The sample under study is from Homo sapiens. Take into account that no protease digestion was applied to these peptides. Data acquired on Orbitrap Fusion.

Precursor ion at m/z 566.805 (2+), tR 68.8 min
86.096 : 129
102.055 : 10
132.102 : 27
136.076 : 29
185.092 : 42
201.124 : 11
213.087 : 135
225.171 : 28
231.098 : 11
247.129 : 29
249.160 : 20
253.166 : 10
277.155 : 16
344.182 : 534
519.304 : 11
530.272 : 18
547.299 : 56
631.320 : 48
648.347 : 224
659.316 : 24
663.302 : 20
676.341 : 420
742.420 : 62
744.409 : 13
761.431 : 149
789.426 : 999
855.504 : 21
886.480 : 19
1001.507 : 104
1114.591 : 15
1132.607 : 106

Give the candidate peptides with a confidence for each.
RIYNEIPDI 0.99

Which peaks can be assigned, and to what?
86.10 = immonium L/I; 102.06 = immonium E; 132.10 = y1; 136.08 = immonium Y; 185.09 = int(PD-CO); 213.09 = int(PD); 247.13 = y2; 249.16 = int(IY-CO); 253.17 = b2-NH3; 277.16 = int(IY); 344.18 = y3; 519.30 = a4; 530.27 = b4-NH3; 547.30 = b4; 648.35 = a5; 659.32 = b5-NH3; 676.34 = b5; 761.43 = a6; 789.43 = b6; 886.48 = b7; 1001.51 = b8; 1132.61 = prec

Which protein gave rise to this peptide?
Programmed cell death protein 4 (PDCD4, Q53EL6), residues 407 to 415.